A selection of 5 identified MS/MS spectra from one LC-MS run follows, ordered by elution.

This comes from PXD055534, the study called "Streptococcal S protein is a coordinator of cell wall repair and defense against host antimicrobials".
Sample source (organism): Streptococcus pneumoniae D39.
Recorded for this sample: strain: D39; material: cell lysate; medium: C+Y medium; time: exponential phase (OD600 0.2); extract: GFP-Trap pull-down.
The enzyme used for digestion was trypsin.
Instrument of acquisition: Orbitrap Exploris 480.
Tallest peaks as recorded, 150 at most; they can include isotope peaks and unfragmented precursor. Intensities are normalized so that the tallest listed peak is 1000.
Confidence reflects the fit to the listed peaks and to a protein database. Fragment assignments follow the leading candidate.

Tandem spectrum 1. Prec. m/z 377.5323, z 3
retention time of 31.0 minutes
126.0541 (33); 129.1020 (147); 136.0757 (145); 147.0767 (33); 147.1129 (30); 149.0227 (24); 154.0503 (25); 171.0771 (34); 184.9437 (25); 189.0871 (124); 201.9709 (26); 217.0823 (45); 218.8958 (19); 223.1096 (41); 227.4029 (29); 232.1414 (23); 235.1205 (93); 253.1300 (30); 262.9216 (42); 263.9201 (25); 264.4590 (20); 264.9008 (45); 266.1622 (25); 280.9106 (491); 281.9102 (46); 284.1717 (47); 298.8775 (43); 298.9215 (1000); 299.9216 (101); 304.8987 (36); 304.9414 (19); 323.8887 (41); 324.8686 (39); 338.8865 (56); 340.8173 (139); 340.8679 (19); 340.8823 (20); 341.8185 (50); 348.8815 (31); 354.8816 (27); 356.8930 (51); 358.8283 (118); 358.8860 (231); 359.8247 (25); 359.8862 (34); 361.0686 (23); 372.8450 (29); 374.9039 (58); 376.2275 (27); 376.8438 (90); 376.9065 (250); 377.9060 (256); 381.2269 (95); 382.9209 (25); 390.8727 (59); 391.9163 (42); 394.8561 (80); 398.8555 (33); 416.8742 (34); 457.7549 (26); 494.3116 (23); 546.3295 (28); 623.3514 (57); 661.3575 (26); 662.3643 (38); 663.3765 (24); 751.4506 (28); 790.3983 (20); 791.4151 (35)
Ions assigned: y1-H2O = 129.1020; Imm-Y = 136.0757; y1 = 147.1129; a2 = 189.0871; b2 = 217.0823; y2-H2O = 266.1622; y2 = 284.1717; y3 = 381.2269; y7^2 = 457.7549; y4 = 494.3116; y5 = 623.3514; y6 = 751.4506
Peptide call: SEYKELPHK
Estimated confidence: highly likely, 90%
Elemental formula: C51H79N13O16
Bond coverage: 7 of 8
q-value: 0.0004
Source protein: Alanine--tRNA ligase (alaS, Q04JW5)

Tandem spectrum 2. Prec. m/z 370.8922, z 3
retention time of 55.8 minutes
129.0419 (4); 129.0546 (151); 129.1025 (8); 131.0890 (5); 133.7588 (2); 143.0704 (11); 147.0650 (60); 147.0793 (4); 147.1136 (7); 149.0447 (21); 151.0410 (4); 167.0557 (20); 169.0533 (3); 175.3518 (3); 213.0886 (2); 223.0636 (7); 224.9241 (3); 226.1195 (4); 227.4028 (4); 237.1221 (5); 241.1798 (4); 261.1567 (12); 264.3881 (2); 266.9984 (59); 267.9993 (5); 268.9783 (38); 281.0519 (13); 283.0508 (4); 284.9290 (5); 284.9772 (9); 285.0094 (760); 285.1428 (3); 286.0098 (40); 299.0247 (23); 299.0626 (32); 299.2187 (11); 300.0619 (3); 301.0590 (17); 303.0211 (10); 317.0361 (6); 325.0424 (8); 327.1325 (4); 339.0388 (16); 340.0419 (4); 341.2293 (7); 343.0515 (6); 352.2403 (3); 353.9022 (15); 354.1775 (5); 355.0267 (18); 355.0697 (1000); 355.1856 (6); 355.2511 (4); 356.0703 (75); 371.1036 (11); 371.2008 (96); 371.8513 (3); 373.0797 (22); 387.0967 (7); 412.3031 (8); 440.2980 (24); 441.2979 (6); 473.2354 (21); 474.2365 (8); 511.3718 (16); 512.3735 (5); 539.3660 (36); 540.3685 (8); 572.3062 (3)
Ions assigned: y1-H2O = 129.1025; y1 = 147.1136; y4^2 = 237.1221; y2 = 261.1567; b3 = 341.2293; a4 = 412.3031; b4 = 440.2980; b4 iso1 = 441.2979; y4 = 473.2354; y4 iso1 = 474.2365; a5 = 511.3718; a5 iso1 = 512.3735; b5 = 539.3660; b5 iso1 = 540.3685; y5 = 572.3062
Peptide call: RALVVVPDNK
Estimated confidence: highly likely, 90%
Elemental formula: C49H87N15O14
Bond coverage: 6 of 9
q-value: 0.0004
Source protein: Transcription termination/antitermination protein NusA (nusA, A0A0H2ZL13)

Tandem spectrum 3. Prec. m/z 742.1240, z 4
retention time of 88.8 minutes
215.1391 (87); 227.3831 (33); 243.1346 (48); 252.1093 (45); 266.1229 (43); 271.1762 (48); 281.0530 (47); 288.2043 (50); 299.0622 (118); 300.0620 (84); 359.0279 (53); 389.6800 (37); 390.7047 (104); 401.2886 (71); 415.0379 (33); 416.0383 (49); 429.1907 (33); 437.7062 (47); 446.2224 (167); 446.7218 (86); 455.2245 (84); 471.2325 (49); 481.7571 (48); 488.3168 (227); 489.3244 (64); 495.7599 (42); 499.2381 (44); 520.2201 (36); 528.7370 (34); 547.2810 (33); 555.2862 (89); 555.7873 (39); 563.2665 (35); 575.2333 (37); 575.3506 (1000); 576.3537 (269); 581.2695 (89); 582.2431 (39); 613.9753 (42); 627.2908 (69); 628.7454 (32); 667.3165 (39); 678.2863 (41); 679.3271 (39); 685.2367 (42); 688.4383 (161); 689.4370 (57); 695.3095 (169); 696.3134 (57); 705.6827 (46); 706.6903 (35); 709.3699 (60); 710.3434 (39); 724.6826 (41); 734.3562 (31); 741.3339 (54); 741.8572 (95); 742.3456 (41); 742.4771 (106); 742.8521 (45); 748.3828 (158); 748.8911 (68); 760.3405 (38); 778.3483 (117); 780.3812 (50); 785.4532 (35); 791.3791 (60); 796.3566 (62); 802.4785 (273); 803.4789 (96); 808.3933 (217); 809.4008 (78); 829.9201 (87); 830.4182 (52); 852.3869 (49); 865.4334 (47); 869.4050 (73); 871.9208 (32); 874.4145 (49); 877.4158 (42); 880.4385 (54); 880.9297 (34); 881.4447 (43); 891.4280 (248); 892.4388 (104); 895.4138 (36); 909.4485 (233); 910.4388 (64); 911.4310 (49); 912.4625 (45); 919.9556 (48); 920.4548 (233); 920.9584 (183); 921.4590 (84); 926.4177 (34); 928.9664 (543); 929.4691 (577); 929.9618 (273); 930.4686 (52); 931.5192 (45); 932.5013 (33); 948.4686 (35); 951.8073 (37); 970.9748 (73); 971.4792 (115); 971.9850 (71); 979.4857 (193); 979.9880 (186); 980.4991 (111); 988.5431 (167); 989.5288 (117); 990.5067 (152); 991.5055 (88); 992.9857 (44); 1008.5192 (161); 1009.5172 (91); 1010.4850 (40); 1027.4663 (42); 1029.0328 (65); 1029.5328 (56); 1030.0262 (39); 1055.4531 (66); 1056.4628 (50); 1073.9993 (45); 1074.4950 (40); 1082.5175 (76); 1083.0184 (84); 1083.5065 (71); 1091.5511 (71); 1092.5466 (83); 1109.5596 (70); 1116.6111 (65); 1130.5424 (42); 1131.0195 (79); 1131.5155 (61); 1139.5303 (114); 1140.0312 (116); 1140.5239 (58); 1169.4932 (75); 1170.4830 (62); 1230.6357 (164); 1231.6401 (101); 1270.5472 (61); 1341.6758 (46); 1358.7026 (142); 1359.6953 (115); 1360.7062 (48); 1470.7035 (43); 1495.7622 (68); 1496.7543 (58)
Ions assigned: internal LT = 215.1391; internal NH = 252.1093; internal HQ = 266.1229; y2-NH3 = 271.1762; y2 = 288.2043; y3 = 401.2886; internal YHQ = 429.1907; b8-H2O^2 = 446.2224; b8-H2O^2 iso1 = 446.7218; b8^2 = 455.2245; y4 = 488.3168; y4 iso1 = 489.3244; b9-H2O^2 = 495.7599; b10^2 = 555.2862; b10^2 iso1 = 555.7873; b5-H2O = 563.2665; y5 = 575.3506; y5 iso1 = 576.3537; b5 = 581.2695; internal PTYHQ = 627.2908; a6 = 667.3165; b6-NH3 = 678.2863; y6 = 688.4383; y6 iso1 = 689.4370; b6 = 695.3095; b6 iso1 = 696.3134; internal PTYHQN = 741.3339; y13^2 = 748.3828; y13^2 iso1 = 748.8911; y7-NH3 = 785.4532; b7-NH3 = 791.3791; y7 = 802.4785; y7 iso1 = 803.4789; b7 = 808.3933; b7 iso1 = 809.4008; y14^2 = 829.9201; y14^2 iso1 = 830.4182; y15-NH3^2 = 871.9208; y15^2 = 880.4385; a8 = 881.4447; b8-H2O = 891.4280; b8-H2O iso1 = 892.4388; b8 = 909.4485; y16-H2O^2 = 919.9556; y16-NH3^2 = 920.4548; y16-NH3^2 iso1 = 920.9584; y16-NH3^2 iso2 = 921.4590; y16^2 = 928.9664; y16^2 iso1 = 929.4691; y8 = 931.5192; y17-NH3^2 = 970.9748; y17-NH3^2 iso1 = 971.4792; y17-NH3^2 iso2 = 971.9850; y17^2 = 979.4857; y17^2 iso1 = 979.9880; y9 = 988.5431; b9-H2O = 990.5067; b9-H2O iso1 = 991.5055; b9 = 1008.5192; b9 iso1 = 1009.5172; y18^2 = 1029.0328; y18^2 iso1 = 1029.5328; y18^2 iso2 = 1030.0262; b19-NH3^2 = 1073.9993; b19-NH3^2 iso1 = 1074.4950; b19^2 = 1082.5175; b19^2 iso1 = 1083.0184; b10-H2O = 1091.5511; b10-NH3 = 1092.5466; b10 = 1109.5596; y10 = 1116.6111; b20-NH3^2 = 1131.0195; b20-NH3^2 iso1 = 1131.5155; b20^2 = 1139.5303; b20^2 iso1 = 1140.0312; b20^2 iso2 = 1140.5239; y11 = 1230.6357; y11 iso1 = 1231.6401; y12-NH3 = 1341.6758; y12 = 1358.7026; y12 iso1 = 1359.6953; y12 iso2 = 1360.7062; b13 = 1470.7035; y13 = 1495.7622; y13 iso1 = 1496.7543
Peptide call: LSENHNLTVTPTYHQNQGENISSLLR
Estimated confidence: almost certain, 99%
Elemental formula: C126H201N39O44
Bond coverage: 20 of 25
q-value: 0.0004
Source protein: Pneumococcal histidine triad protein D (phtD, A0A0H2ZP82)

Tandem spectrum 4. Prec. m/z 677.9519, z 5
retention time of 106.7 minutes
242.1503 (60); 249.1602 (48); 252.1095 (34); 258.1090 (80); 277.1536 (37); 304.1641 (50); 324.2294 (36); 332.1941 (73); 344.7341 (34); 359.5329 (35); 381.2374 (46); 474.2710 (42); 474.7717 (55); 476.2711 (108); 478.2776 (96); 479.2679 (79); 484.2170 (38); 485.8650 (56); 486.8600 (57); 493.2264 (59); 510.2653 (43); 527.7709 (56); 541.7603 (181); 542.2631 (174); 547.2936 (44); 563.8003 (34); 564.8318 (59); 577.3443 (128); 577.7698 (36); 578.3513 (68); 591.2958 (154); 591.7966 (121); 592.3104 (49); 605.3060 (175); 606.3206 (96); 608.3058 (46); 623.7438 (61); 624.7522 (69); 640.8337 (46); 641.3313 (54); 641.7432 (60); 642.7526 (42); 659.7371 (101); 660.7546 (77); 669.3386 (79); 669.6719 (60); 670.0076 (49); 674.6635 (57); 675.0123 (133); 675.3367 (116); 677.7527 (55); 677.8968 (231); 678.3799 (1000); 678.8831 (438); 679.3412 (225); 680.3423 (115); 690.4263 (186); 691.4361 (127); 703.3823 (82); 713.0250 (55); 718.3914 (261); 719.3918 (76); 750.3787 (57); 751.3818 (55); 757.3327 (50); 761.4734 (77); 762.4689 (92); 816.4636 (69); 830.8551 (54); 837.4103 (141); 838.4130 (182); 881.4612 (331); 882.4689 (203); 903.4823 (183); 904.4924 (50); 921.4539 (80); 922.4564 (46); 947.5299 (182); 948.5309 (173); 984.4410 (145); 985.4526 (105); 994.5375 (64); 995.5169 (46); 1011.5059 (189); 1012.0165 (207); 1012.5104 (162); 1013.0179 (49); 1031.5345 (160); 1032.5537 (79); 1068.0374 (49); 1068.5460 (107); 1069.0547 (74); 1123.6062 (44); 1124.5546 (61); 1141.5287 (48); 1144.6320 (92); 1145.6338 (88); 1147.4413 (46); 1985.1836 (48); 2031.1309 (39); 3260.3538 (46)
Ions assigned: a2 = 249.1602; b2 = 277.1536; internal FQVV = 474.2710; y4 = 476.2711; internal YLES = 493.2264; b8^2 = 541.7603; b8^2 iso1 = 542.2631; b9^2 = 591.2958; b9^2 iso1 = 591.7966; y5 = 605.3060; b10^2 = 640.8337; b10^2 iso1 = 641.3313; b17^3 = 674.6635; y6 = 718.3914; y6 iso1 = 719.3918; y7 = 881.4612; y7 iso1 = 882.4689; y8 = 994.5375; b17^2 = 1011.5059; b17^2 iso1 = 1012.0165; b17^2 iso2 = 1012.5104; b17^2 iso3 = 1013.0179; b18^2 = 1068.0374; b18^2 iso1 = 1068.5460; b18^2 iso2 = 1069.0547; y9 = 1123.6062
Peptide call: LYQHHQFQVVMKPSPSNIQELYLESLEK
Estimated confidence: highly likely, 90%
Elemental formula: C154H237N39O45S
Bond coverage: 12 of 27
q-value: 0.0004
Source protein: Glycine--tRNA ligase alpha subunit (glyQ, Q04JM7)

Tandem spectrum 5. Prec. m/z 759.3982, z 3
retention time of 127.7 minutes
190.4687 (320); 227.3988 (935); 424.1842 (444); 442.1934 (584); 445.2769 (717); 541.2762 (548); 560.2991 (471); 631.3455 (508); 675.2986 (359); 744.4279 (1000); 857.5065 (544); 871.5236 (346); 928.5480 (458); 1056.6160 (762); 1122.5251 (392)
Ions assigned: b4-H2O = 442.1934; y4 = 445.2769; y5 = 560.2991; y6 = 631.3455; y7 = 744.4279; y8 = 857.5065; y9 = 928.5480; y10 = 1056.6160
Peptide call: ETQTVSVDNFVQAILADIANK
Estimated confidence: highly likely, 90%
Elemental formula: C99H162N26O35
Bond coverage: 7 of 20
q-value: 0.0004
Source protein: Threonine--tRNA ligase (thrS, Q04JD7)